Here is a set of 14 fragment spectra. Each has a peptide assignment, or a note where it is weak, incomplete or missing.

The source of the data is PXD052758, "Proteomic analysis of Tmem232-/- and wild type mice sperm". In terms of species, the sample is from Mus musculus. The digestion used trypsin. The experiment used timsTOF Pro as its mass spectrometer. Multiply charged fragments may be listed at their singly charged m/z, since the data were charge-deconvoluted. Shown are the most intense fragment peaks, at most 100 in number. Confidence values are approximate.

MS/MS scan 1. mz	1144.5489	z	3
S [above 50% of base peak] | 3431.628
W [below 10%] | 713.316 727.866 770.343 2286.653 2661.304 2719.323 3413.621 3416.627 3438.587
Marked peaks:
| m/z | ion |
|---|---|
| 727.866 | y16++ |
| 2719.323 | y30 |
| 713.316 | b9 |
| 770.343 | b10 +G |
| 3431.628 | precursor |
What it could be:
  GNDGAVGAAGP[+15.9949]P[+15.9949]GPTGPTGPP[+15.9949]GFP[+15.9949]GAVGAKGEAGP[+15.9949]QGAR - 0.05
  GNDGAVGAAGPP[+15.9949]GPTGPTGP[+15.9949]P[+15.9949]GFP[+15.9949]GAVGAKGEAGP[+15.9949]QGAR - 0.05
  GNDGAVGAAGPP[+15.9949]GP[+15.9949]TGPTGPP[+15.9949]GFP[+15.9949]GAVGAKGEAGP[+15.9949]QGAR - 0.05
  GNDGAVGAAGPP[+15.9949]GPTGP[+15.9949]TGPP[+15.9949]GFP[+15.9949]GAVGAKGEAGP[+15.9949]QGAR - 0.05
Too few site-determining ions to place the modification firmly.

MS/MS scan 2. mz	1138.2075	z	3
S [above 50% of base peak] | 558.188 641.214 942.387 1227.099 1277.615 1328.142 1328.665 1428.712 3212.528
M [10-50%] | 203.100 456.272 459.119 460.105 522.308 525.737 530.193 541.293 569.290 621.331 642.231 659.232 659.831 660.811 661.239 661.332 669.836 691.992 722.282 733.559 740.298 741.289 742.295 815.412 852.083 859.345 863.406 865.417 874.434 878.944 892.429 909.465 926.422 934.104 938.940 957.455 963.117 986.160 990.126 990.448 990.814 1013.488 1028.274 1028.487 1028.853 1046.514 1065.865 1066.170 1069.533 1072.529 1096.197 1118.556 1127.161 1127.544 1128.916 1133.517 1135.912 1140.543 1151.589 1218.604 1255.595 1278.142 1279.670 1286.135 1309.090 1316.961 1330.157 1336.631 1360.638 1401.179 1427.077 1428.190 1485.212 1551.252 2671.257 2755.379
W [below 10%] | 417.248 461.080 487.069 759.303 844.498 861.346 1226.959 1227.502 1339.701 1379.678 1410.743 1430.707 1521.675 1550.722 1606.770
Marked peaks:
| m/z | ion |
|---|---|
| 417.248 | y3 +ELR |
| 659.831 | y11++ |
| 1069.533 | y20++ |
| 1227.099 | y23++ +PSM |
| 1277.615 | y24++ +T |
| 1328.142 | y25++ +T |
| 1428.190 | y27++ +TV |
| 459.119 | b4 |
| 558.188 | b5 +V |
| 659.232 | b6 +T |
| 859.345 | b8 +VT |
| 1218.604 | y23-NH3++ |
| 641.214 | b6-H2O |
| 740.298 | b7-H2O |
| 942.387 | b9-H2O |
What it could be:
  C[+39.9949]EEGVTVTTPSMSGAGSYLALPALTNMHHELR - 0.35

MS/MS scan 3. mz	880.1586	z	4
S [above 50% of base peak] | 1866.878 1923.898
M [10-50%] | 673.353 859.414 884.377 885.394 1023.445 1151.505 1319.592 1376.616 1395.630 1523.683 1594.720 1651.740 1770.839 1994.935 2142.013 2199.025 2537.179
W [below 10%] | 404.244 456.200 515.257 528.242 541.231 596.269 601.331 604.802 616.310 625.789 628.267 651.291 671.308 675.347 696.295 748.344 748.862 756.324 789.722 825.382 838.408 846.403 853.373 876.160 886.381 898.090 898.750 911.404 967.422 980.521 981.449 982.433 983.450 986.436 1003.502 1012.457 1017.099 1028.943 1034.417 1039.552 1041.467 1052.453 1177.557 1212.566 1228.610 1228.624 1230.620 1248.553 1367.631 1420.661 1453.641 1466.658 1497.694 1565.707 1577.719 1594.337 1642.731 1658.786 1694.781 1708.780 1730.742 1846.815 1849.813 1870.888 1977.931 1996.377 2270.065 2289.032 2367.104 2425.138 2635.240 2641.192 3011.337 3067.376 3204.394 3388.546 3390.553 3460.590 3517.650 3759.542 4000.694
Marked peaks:
| m/z | ion |
|---|---|
| 673.353 | y7 |
| 859.414 | y9 +GE |
| 1228.610 | y13 |
| 1866.878 | y20 |
| 1923.898 | y21 +G |
| 1994.935 | y22 +A |
| 2142.013 | y23 +F |
| 2199.025 | y24 +G |
| 2270.065 | y25 +A |
| 2367.104 | y26 +P |
| 1212.566 | y27++ +G |
| 2537.179 | y28 +P[+15.9949] |
| 846.403 | y28+++ |
| 983.450 | y33+++ |
| 3460.590 | y38 |
| 756.324 | b8 |
| 884.377 | b10 +AG |
| 1151.505 | b13 +PP[+15.9949]G |
| 1248.553 | b14 +P |
| 1319.592 | b15 +A |
| 1376.616 | b16 +G |
| 1523.683 | b17 +F |
| 1594.720 | b18 +A |
| 1651.740 | b19 +G |
| 651.291 | b15-H2O++ |
| 2641.192 | b30-H2O |
| 628.267 | int P[+15.9949]GDRGE |
What it could be:
  GAP[+15.9949]GDRGEAGPP[+15.9949]GPAGFAGPP[+15.9949]GADGQP[+15.9949]GAKGEPGDTGVK - 0.35

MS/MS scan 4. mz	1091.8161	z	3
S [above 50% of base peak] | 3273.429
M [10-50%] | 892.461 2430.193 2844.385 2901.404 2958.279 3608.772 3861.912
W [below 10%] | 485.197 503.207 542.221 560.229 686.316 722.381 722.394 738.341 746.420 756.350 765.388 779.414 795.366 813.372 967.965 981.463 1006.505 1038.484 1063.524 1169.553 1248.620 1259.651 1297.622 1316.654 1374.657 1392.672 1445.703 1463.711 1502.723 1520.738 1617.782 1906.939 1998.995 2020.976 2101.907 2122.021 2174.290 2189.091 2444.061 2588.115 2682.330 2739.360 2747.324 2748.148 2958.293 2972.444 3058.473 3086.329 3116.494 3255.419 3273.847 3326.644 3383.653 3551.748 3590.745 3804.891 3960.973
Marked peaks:
| m/z | ion |
|---|---|
| 2101.907 | y17 |
| 2444.061 | y20 +N[+0.9840]QV |
| 2588.115 | y22 +GS |
| 2748.148 | y23 +C[+57.0215] |
| 2958.279 | y25 +PI |
| 686.316 | b6 |
| 3273.429 | precursor |
What it could be:
  VSEPIC[+57.0215]GSN[+0.9840]QVTYEGEC[+57.0215]HLC[+57.0215]SGILYEDR - 0.40
  VSEPIC[+57.0215]GSNQ[+0.9840]VTYEGEC[+57.0215]HLC[+57.0215]SGILYEDR - 0.15
Too few site-determining ions to place the modification firmly.

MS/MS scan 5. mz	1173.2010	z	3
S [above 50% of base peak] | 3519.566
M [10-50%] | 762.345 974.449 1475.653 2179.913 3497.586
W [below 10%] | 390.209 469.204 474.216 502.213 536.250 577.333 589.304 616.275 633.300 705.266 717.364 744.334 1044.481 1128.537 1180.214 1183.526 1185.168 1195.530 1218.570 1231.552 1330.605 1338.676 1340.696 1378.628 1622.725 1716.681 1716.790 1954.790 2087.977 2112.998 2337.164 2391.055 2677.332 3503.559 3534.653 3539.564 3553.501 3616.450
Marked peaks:
| m/z | ion |
|---|---|
| 390.209 | y3 +QSR |
| 589.304 | y5 +AQ |
| 717.364 | y6 +Q |
| 974.449 | y8 +PC[+57.0215] |
| 1218.570 | y10 +PF |
| 1475.653 | y12 +PC[+57.0215] |
| 1622.725 | y13 +F |
| 1954.790 | y16 +N[+0.9840]GC[+57.0215] |
| 2179.913 | y18 +PQ |
| 1195.530 | y20++ +PL |
| 1378.628 | y24++ |
| 762.345 | b6 |
| 1128.537 | b10 |
| 1338.676 | b12 +PL |
| 469.204 | b4-H2O |
| 616.275 | b5-H2O |
| 744.334 | b6-H2O |
| 502.213 | int FPC[+57.0215]P |
| 536.250 | int PYFQ |
| 577.333 | int PPTAPL |
| 633.300 | int PPYFQ |
| 705.266 | int PQN[+0.9840]GC[+57.0215]F |
What it could be:
  EPPYFQPPTAPLPQN[+0.9840]GC[+57.0215]FPC[+57.0215]PFPC[+57.0215]QAQQSR - 0.85
PTMs: deamidation on N15, carbamidomethylation on C17, carbamidomethylation on C20 and carbamidomethylation on C24

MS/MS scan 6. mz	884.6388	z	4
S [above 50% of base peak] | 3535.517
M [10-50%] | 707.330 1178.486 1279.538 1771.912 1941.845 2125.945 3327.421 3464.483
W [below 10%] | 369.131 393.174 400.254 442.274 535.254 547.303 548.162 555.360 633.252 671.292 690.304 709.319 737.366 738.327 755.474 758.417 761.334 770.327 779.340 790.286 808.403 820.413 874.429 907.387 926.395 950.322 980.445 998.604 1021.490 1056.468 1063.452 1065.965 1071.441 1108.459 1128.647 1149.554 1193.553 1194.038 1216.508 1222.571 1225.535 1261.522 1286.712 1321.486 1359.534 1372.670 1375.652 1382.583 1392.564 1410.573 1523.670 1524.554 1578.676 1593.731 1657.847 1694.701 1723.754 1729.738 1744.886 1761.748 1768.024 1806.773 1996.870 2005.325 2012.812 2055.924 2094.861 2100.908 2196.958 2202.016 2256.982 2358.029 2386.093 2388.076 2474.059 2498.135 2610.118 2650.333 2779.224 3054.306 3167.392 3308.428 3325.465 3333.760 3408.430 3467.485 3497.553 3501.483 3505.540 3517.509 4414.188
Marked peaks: -
What it could be: unidentified

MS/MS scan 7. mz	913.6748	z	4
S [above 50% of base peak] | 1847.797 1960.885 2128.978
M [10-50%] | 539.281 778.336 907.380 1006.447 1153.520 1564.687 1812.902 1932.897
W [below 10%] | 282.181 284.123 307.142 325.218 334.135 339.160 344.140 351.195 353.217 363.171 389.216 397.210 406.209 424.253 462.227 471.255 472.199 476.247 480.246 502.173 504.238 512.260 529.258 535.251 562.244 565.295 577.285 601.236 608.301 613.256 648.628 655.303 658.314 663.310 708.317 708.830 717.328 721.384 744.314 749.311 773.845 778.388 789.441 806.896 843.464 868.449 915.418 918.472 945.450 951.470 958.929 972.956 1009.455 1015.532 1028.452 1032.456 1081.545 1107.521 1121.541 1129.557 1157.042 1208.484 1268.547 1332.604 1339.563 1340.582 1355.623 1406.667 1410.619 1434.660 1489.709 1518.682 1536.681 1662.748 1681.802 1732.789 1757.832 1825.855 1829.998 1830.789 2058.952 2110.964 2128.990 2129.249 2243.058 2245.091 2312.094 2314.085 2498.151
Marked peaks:
| m/z | ion |
|---|---|
| 307.142 | y2 +C[+57.0215]K |
| 406.209 | y3 +V |
| 535.251 | y4 +E |
| 663.310 | y5 +Q |
| 778.336 | y6 +D |
| 907.380 | y7 +E |
| 1006.447 | y8 +V |
| 1153.520 | y9 +F |
| 1268.547 | y10 +D |
| 1339.563 | y11 +A |
| 1410.619 | y12 +A |
| 951.470 | b8 |
| 476.247 | b8++ |
| 1332.604 | b11 +EHD |
| 717.328 | b12++ +T |
| 1564.687 | b13 +M |
| 1732.789 | b15 +PA |
| 1847.797 | b16 +D |
| 1960.885 | b17 +L |
| 2128.978 | b19 +PA |
| 1121.541 | b20++ +I |
| 1157.042 | b21++ +A |
| 708.317 | b12-H2O++ |
| 773.845 | b13-H2O++ |
| 1830.789 | b16-NH3 |
| 2110.964 | b19-H2O |
| 1536.681 | a13 |
| 1932.897 | a17 |
| 282.181 | int LPA |
| 284.123 | int PAD |
| 353.217 | int PAIA |
| 397.210 | int PADL |
| 424.253 | int PAIAA |
| 539.281 | int PAIAAD |
| 565.295 | int PADLPA |
What it could be:
  [+26.0157]-KAHC[+57.0215]LSEVEHDTMPADLPAIAADFVEDQEVC[+57.0215]K - 0.75

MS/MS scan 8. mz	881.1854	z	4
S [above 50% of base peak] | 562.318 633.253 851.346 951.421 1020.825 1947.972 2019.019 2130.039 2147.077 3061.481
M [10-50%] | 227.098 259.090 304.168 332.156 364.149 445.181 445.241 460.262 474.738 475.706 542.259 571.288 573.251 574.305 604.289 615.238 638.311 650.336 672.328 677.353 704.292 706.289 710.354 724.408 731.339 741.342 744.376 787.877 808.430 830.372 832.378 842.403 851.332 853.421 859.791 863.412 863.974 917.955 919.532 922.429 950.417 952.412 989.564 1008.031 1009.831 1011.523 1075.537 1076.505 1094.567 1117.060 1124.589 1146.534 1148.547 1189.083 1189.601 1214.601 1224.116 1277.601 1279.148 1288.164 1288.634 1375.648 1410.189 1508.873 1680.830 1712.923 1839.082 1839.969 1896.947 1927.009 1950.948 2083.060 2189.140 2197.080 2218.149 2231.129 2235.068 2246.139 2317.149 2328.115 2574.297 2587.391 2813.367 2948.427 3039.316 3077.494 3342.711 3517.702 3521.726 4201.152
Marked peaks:
| m/z | ion |
|---|---|
| 562.318 | y4 |
| 677.353 | y5 +N[+0.9840] |
| 863.412 | y7 +GE |
| 917.955 | y15++ |
| 1947.972 | y16 +L |
| 2019.019 | y17 +A |
| 2147.077 | y18 +Q |
| 2246.139 | y19 +V |
| 2317.149 | y20 +A |
| 3077.494 | y27 |
| 445.241 | b4 |
| 1076.505 | b10 |
| 1375.648 | b13 +EAV |
| 731.339 | y12-H2O++ |
| 787.877 | y13-H2O++ |
| 2130.039 | y18-NH3 |
| 1214.601 | y21-H2O++ |
| 1279.148 | y22-H2O++ |
| 304.168 | a3 |
| 3521.726 | precursor |
What it could be:
  M[+15.9949]ALIQMGSVEEAVQALIELHNHDLGEN[+0.9840]HHLR - 0.90
PTMs: oxidation on M1 and deamidation on N27

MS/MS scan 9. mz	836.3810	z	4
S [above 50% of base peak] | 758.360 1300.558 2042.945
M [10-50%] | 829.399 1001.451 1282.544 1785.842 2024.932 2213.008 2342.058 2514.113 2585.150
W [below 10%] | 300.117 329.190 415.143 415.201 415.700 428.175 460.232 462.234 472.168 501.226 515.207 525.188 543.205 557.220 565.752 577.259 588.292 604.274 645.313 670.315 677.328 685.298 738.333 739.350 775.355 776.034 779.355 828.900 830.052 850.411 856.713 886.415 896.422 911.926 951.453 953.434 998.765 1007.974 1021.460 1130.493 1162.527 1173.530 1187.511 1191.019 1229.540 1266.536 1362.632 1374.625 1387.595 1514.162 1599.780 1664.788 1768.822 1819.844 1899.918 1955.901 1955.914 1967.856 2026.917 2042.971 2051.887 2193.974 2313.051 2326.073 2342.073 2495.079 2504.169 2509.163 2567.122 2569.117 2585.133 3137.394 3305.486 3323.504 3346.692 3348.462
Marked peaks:
| m/z | ion |
|---|---|
| 329.190 | y3 +GPR |
| 460.232 | y4 +M |
| 415.700 | y8++ |
| 1001.451 | y10 +NG |
| 501.226 | y10++ |
| 1130.493 | y11 +E |
| 565.752 | y11++ |
| 1187.511 | y12 +G |
| 1300.558 | y13 +P[+15.9949] |
| 1387.595 | y14 +S |
| 1955.914 | b22 |
| 2042.971 | b23 +S |
| 2213.008 | b25 +P[+15.9949]G |
| 2342.073 | b26 +E |
| 1282.544 | y13-H2O |
| 685.298 | y14-H2O++ |
| 2024.932 | b23-H2O |
| 1162.527 | b26-H2O++ |
| 300.117 | int P[+15.9949]GE |
What it could be:
  GYPGLDGAKGEAGAPGVKGESGSP[+15.9949]GENGSP[+15.9949]GP[+15.9949]MGPR - 0.30
  GYPGLDGAKGEAGAPGVKGESGSP[+15.9949]GENGSP[+15.9949]GPM[+15.9949]GPR - 0.10
Too few site-determining ions to place the modification firmly.

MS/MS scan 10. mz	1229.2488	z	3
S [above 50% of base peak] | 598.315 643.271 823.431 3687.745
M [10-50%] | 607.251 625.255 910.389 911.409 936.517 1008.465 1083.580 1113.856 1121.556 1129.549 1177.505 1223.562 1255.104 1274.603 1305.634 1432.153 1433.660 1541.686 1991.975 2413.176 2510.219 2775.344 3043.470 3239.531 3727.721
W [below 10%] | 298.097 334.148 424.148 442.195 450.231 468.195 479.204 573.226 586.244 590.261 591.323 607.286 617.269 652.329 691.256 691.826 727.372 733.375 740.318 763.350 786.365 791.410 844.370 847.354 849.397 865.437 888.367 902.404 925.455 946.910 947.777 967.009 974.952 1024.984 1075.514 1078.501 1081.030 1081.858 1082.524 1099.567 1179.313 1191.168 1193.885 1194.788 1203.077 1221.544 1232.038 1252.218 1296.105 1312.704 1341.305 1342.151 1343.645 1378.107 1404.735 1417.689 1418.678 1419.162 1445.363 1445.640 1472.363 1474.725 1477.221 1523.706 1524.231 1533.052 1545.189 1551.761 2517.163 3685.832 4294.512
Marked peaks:
| m/z | ion |
|---|---|
| 598.315 | y5 |
| 823.431 | y7 +PQ |
| 936.517 | y8 +L |
| 1083.580 | y9 +F |
| 1081.030 | y20++ |
| 1129.549 | y21++ +P |
| 1255.104 | y24++ +PPG |
| 3043.470 | y30 |
| 586.244 | b7 |
| 643.271 | b8 +G |
| 740.318 | b9 +P |
| 910.389 | b11 +P[+15.9949]G |
| 1177.505 | b14 +PP[+15.9949]G |
| 1274.603 | y25-H2O++ |
| 625.255 | b8-H2O |
| 1223.562 | precursor-NH3+++ |
What it could be:
  TGDSGPAGPP[+15.9949]GPP[+15.9949]GPPGPP[+15.9949]GPPSGGYDFSFLPQPPQEK - 0.30

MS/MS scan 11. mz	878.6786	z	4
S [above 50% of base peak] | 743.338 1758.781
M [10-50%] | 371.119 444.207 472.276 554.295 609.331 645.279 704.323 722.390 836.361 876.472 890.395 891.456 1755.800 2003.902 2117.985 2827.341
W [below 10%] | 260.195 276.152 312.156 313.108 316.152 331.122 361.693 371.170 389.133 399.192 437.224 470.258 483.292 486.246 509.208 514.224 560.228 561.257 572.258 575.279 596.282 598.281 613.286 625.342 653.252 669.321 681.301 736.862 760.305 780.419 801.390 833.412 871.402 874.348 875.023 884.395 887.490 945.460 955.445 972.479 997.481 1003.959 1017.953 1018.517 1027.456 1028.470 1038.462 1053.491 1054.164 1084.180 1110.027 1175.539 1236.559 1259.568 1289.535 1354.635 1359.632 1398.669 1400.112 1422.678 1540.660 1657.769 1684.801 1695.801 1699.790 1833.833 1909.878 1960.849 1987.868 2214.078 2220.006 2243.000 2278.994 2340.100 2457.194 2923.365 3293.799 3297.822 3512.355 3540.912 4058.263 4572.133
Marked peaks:
| m/z | ion |
|---|---|
| 260.195 | y2 +IK |
| 472.276 | y4 +PD |
| 609.331 | y5 +H |
| 884.395 | y7 +C[+57.0215]D |
| 997.481 | y8 +I |
| 1259.568 | y10 +N[+0.9840]F |
| 561.257 | y14+++ |
| 2003.902 | y17 +HGQ |
| 2457.194 | y21 |
| 2827.341 | y25 |
| 1699.790 | y31++ |
| 470.258 | b4 |
| 1038.462 | b11-NH3 |
What it could be:
  LLQDSGAPDGTLNIIHGQHDAVN[+0.9840]FIC[+57.0215]DHPDIK - 0.85
PTMs: deamidation on N23 and carbamidomethylation on C26

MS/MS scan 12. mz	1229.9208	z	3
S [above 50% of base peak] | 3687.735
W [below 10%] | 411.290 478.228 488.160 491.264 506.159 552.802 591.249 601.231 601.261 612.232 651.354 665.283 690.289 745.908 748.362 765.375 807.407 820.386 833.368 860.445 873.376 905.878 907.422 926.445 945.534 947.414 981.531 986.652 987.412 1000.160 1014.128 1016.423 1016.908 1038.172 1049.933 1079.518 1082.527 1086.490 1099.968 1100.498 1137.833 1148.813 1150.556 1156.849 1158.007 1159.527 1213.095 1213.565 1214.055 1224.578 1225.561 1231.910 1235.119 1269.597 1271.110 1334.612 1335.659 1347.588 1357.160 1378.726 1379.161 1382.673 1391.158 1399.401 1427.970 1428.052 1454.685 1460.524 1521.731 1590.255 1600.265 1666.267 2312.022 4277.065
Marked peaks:
| m/z | ion |
|---|---|
| 491.264 | y4 |
| 820.386 | y8 |
| 907.422 | y9 +S |
| 1079.518 | y11 +TA |
| 1150.556 | y12 +A |
| 690.289 | b6 |
| 1099.968 | b19++ |
| 2312.022 | b20 +L |
| 1269.597 | b22++ +LL |
| 1391.158 | b25++ +ATA |
| 488.160 | b4-H2O |
| 1454.685 | b27-NH3++ |
| 1590.255 | b30-H2O++ |
| 3687.735 | precursor |
What it could be:
  C[+57.0215]Q[-17.0265]FSLAQEC[+57.0215]LHHAQDYGGLLLLATASGNASMVNK - 0.35

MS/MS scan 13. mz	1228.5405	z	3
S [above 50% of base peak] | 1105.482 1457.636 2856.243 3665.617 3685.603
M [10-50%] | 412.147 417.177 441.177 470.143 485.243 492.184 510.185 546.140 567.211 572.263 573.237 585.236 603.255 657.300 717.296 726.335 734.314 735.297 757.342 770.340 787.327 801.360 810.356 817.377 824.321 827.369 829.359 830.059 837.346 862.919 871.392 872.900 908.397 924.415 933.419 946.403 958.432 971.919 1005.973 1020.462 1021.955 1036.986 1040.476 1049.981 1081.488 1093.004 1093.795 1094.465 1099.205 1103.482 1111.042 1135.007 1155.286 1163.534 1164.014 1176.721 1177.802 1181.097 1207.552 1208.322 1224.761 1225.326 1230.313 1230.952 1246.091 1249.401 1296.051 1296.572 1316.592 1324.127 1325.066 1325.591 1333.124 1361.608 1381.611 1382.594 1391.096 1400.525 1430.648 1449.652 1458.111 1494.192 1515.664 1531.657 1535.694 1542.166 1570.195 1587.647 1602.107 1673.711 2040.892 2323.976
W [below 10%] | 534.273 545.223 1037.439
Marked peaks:
| m/z | ion |
|---|---|
| 485.243 | y3 +FYR |
| 657.300 | y5 +GD |
| 933.419 | y7 +FE |
| 1673.711 | y15 |
| 837.346 | y15++ |
| 971.919 | y18++ +P[+15.9949]GV |
| 1020.462 | y19++ +P |
| 1105.482 | y21++ +P[+15.9949]G |
| 1457.636 | y29++ |
| 1570.195 | y32++ +GPA |
| 417.177 | b5 |
| 545.223 | b6 +Q |
| 770.340 | b9 +GPA |
| 827.369 | b10 +G |
| 924.415 | b11 +P |
| 1094.465 | b13 +P[+15.9949]G |
| 1361.608 | b16 +PP[+15.9949]G |
| 585.236 | b7-NH3 |
What it could be:
  GSQGSQGPAGPP[+15.9949]GPP[+15.9949]GP[+15.9949]P[+15.9949]GPP[+15.9949]GVSGGGYDFGFEGDFYR - 0.25
  GSQGSQGPAGPP[+15.9949]GP[+15.9949]P[+15.9949]GPP[+15.9949]GPP[+15.9949]GVSGGGYDFGFEGDFYR - 0.05
Too few site-determining ions to place the modification firmly.

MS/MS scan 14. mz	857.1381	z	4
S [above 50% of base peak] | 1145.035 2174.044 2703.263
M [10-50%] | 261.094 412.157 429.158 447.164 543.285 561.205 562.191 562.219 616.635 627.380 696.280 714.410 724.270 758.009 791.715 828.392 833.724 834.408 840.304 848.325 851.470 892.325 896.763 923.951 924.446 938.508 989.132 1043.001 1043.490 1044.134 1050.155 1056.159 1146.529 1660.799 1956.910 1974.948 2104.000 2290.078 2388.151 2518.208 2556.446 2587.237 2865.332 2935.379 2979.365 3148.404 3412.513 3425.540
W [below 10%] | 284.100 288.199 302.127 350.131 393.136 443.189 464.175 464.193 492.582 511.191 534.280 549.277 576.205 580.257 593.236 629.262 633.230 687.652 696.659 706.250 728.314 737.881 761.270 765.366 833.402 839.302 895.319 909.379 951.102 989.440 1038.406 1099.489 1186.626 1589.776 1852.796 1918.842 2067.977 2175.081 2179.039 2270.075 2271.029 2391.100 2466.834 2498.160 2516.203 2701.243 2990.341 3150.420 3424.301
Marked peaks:
| m/z | ion |
|---|---|
| 288.199 | y2 +LR |
| 627.380 | y5 +PIE |
| 714.410 | y6 +S |
| 851.470 | y7 +H |
| 938.508 | y8 +S |
| 543.285 | y9++ +F |
| 1186.626 | y10 +T |
| 737.881 | y12++ +KC[+57.0215] |
| 1589.776 | y13 +D |
| 1660.799 | y14 +A |
| 923.951 | y15++ +W |
| 1974.948 | y16 +Q |
| 2174.044 | y18 +AQ |
| 1145.035 | y19++ +N[+0.9840] |
| 2388.151 | y20 +V |
| 2516.203 | y21 +Q |
| 2587.237 | y22 +A |
| 2865.332 | y24 +YD |
| 2979.365 | y25 +N |
| 261.094 | b2 +ME |
| 447.164 | b3 +W |
| 561.205 | b4 +N |
| 724.270 | b5 +Y |
| 839.302 | b6 +D |
| 1038.406 | b8 +AQ |
| 534.280 | y9-H2O++ |
| 1956.910 | y16-H2O |
| 1043.001 | y17-H2O++ |
| 1043.490 | y17-NH3++ |
| 2271.029 | y19-H2O |
| 2498.160 | y21-H2O |
| 3148.404 | y26-NH3 |
| 429.158 | b3-H2O |
| 892.325 | b7-H2O |
| 696.280 | a5 |
| 3425.540 | precursor |
| 443.189 | int N[+0.9840]AQQ |
| 464.175 | int NYDA |
| 464.193 | int WNY |
| 593.236 | int EWNY |
| 924.446 | y15++ M+1 |
What it could be:
  MEWNYDAQVN[+0.9840]AQQWADKC[+57.0215]TFSHSPIELR - 0.70
  MEWNYDAQVNAQ[+0.9840]QWADKC[+57.0215]TFSHSPIELR - 0.20
  MEWNYDAQVNAQQ[+0.9840]WADKC[+57.0215]TFSHSPIELR - 0.05
Too few site-determining ions to place the modification firmly.